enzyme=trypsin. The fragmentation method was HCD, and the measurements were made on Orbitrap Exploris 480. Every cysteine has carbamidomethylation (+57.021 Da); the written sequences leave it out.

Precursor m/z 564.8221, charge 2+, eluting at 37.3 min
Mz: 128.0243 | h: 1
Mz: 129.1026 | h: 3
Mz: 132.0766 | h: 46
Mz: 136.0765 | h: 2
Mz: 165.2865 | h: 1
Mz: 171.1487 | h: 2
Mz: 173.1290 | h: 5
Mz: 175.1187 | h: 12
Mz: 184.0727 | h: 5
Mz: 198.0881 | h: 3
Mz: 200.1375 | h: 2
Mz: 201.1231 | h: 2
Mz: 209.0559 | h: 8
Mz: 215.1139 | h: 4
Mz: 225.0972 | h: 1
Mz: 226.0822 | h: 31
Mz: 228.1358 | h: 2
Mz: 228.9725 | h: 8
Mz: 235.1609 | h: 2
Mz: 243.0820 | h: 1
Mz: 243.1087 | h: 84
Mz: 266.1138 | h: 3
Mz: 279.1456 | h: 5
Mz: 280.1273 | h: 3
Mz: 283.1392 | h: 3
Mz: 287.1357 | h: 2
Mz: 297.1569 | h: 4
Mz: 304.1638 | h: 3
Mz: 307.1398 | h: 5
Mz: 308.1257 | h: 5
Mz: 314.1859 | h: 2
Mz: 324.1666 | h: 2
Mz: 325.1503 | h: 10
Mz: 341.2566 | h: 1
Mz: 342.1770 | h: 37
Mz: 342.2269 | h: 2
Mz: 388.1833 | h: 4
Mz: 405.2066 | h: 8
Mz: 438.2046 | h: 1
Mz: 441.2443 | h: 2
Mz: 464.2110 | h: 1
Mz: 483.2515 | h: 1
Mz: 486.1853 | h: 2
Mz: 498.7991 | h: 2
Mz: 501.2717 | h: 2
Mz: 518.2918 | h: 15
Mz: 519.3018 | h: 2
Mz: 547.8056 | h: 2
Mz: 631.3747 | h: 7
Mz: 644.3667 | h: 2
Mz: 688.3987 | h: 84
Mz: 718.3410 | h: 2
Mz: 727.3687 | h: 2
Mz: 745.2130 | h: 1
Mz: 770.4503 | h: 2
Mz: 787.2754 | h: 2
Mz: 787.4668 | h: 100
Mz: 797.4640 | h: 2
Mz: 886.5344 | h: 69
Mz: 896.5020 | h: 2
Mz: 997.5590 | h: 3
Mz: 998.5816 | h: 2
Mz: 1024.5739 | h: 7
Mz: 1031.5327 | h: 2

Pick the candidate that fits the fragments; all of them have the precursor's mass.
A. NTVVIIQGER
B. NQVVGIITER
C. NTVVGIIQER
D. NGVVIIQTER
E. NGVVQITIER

B; NQVVGIITER.

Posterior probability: 0.99
Peak labels:
175.1187 → y1
200.1375 → QV-28 internal
215.1139 → a2
225.0972 → b2-18
226.0822 → b2-17
228.1358 → QV internal
243.1087 → b2
287.1357 → y2-17
304.1638 → y2
324.1666 → b3-18
325.1503 → b3-17
342.1770 → b3
388.1833 → y3-17
405.2066 → y3
441.2443 → b4
498.7991 → y9-18^2+
518.2918 → y4
631.3747 → y5
688.3987 → y6
787.4668 → y7
886.5344 → y8
997.5590 → y9-17